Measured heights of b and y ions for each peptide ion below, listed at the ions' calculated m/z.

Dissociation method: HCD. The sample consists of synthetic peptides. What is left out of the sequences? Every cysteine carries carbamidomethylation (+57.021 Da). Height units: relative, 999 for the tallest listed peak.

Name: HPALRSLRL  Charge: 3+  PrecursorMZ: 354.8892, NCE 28
132.102	5	y1
235.119	22	b2
288.203	4	y2
306.156	6	b3
322.714	4	y5^2
379.256	13	y6^2
388.232	4	b7^2
401.287	10	y3
414.774	55	y7^2
419.240	3	b4
463.301	999	y8^2
488.319	30	y4

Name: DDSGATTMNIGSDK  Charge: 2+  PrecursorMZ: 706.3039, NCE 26
147.113	25	y1
231.061	239	b2
262.140	50	y2
318.093	95	b3
349.172	77	y3
375.115	110	b4
406.193	333	y4
446.152	280	b5
483.732	24	y9^2
519.277	102	y5
547.199	100	b6
547.761	17	y11^2
591.277	86	y12^2
633.320	235	y6
648.247	22	b7
648.790	10	y13^2
764.361	340	y7
779.288	20	b8
865.408	562	y8
893.331	14	b9
966.456	999	y9
1006.415	50	b10
1037.493	211	y10
1063.436	9	b11
1094.515	259	y11
1181.547	91	y12

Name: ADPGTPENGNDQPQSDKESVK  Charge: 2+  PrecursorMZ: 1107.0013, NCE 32
147.113	50	y1
246.181	32	y2
333.213	132	y3
341.146	119	b4
442.193	196	b5
462.256	64	y4
539.246	17	b6
590.351	160	y5
668.289	19	b7
705.378	39	y6
773.361	44	y14^2
782.332	26	b8
792.410	117	y7
839.353	24	b9
886.408	625	y16^2
936.932	61	y17^2
940.898	35	b18^2
1013.969	999	y19^2
1017.521	533	y9
1145.580	122	y10
1196.481	23	b12
1260.607	49	y11
1374.650	41	y12
1431.671	104	y13
1545.714	67	y14
1771.809	170	y16

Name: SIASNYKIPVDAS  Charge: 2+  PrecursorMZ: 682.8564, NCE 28
106.050	117	y1
177.087	314	y2
201.123	999	b2
272.160	370	b3
292.114	157	y3
359.193	76	b4
391.182	23	y4
473.235	41	b5
487.769	46	b9^2
488.235	857	y5
503.764	15	y9^2
537.303	14	b10^2
547.280	72	y10^2
594.817	71	b11^2
601.319	135	y6
630.335	57	b12^2
636.299	111	b6
729.414	195	y7
764.394	127	b7
877.478	747	b8
892.477	179	y8
974.531	29	b9
1006.520	109	y9
1073.599	205	b10
1093.552	281	y10
1164.589	384	y11
1188.626	124	b11

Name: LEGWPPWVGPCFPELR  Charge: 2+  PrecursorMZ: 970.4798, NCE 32
175.119	29	y1
243.134	55	b2
288.203	67	y2
300.155	64	b3
486.235	20	b4
488.239	5	y8^2
514.298	39	y4
537.774	7	y9^2
583.287	11	b5
630.813	9	y10^2
661.367	14	y5
679.340	83	y11^2
727.866	999	y12^2
820.906	4	y13^2
821.397	6	y6
866.420	7	b7
918.450	89	y7
965.488	12	b8
975.472	303	y8
1074.540	121	y9
1260.619	54	y10
1357.672	190	y11
1454.725	332	y12
1697.826	8	y14

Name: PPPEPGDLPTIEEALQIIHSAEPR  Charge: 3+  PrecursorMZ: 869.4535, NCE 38
175.119	215	y1
195.113	137	b2
272.172	999	y2
348.675	146	y6^2
421.208	229	b4
472.251	104	y4
559.283	474	y5
690.309	209	b7
696.342	624	y6
803.393	300	b8
809.426	767	y7
922.510	418	y8
1001.494	177	b10
1050.569	479	y9
1093.576	77	y20^2
1114.578	129	b11
1163.653	277	y10
1234.690	155	y11
1363.733	145	y12
1443.700	94	b14
1492.775	168	y13

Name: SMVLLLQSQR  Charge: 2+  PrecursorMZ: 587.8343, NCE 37
175.119	201	y1
219.080	999	b2
303.178	59	y2
318.148	524	b3
390.210	189	y3
431.232	98	b4
518.268	344	y4
544.316	20	b5
544.318	20	y9^2
631.352	714	y5
744.436	703	y6
785.459	4	b7
857.520	637	y7
956.589	259	y8

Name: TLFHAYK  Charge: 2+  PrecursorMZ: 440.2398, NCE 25
147.113	131	y1
215.139	353	b2
259.640	26	y4^2
310.176	53	y2
333.174	176	y5^2
362.207	47	b3
381.213	133	y3
389.716	149	y6^2
499.266	37	b4
518.272	182	y4
570.303	36	b5
665.341	999	y5
733.367	125	b6
778.425	46	y6